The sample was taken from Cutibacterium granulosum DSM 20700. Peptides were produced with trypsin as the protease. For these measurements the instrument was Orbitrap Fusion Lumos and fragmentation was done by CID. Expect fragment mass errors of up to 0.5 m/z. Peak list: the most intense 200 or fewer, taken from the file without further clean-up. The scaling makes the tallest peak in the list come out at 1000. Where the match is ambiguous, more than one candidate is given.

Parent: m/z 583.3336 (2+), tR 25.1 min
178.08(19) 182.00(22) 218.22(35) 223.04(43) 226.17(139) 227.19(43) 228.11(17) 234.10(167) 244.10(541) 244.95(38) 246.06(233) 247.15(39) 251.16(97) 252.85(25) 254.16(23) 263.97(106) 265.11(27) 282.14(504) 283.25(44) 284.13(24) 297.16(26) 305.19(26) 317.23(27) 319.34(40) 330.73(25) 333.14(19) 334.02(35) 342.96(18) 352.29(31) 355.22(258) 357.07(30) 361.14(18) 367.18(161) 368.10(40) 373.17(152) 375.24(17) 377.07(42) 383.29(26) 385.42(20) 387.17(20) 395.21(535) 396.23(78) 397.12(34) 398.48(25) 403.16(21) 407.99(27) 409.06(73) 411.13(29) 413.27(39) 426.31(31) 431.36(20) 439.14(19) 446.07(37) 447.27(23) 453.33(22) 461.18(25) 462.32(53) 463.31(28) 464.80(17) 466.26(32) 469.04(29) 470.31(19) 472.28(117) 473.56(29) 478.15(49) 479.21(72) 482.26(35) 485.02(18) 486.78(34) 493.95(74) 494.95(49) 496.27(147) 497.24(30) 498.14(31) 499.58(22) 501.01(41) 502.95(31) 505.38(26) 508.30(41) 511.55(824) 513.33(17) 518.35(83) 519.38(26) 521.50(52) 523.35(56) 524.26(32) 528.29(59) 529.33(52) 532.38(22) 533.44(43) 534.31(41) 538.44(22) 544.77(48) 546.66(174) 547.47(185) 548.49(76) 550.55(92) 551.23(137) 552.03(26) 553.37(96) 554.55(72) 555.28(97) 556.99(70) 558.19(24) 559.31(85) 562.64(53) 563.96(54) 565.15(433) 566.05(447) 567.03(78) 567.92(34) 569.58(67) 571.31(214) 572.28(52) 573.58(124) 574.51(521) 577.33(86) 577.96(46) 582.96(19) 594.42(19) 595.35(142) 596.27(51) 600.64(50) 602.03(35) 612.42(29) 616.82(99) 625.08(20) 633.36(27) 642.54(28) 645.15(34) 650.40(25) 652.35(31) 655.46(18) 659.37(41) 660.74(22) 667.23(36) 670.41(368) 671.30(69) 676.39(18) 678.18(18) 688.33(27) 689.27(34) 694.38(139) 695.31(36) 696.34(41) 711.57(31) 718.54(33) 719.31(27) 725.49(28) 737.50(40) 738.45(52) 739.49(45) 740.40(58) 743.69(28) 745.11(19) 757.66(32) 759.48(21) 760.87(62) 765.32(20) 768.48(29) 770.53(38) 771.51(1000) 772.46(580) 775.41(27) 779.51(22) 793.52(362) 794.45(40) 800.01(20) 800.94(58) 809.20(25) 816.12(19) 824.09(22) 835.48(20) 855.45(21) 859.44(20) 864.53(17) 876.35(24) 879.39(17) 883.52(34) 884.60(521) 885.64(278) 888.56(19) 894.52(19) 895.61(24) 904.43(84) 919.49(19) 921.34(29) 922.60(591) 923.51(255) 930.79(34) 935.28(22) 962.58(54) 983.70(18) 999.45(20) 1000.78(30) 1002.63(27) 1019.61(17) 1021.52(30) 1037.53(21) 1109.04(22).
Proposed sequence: GSHITVVVEPK (99%)
Mods: none | Chemical formula: C52H88N14O16 | Error: +2.0 ppm | Intensity explained: 55% | Cleavages seen: 8 of 10 | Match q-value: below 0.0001 | From protein: Large ribosomal subunit protein uL22 (rplV, U1G9Q9) | Location: 118-128 | Precursor neutral mass: 1164.653 Da | Order not fixed by the main ion series: G1-S2, P10-K11
Identified fragments: 771.51 y7, 511.55 y9^2+, 922.60 b9, 772.46 y7 iso1, 244.10 y2, 395.21 b4, 574.51 precursor-H2O^2+, 884.60 y8, 282.14 b3, 670.41 y6, 793.52 b8, 885.64 y8 iso1, 355.22 y3-H2O, 923.51 b9 iso1, 571.31 y5, 367.18 a4, 373.17 y3, 496.27 b5, 595.35 b6, 694.38 b7, 226.17 y2-H2O, 472.28 y4, 553.37 y5-H2O, 577.33 b6-H2O, 904.43 b9-H2O, 396.23 b4 iso1, 671.30 y6 iso1, 572.28 y5 iso1, 596.27 b6 iso1, 794.45 b8 iso1, 695.31 b7 iso1, 497.24 b5 iso1, 254.16 a3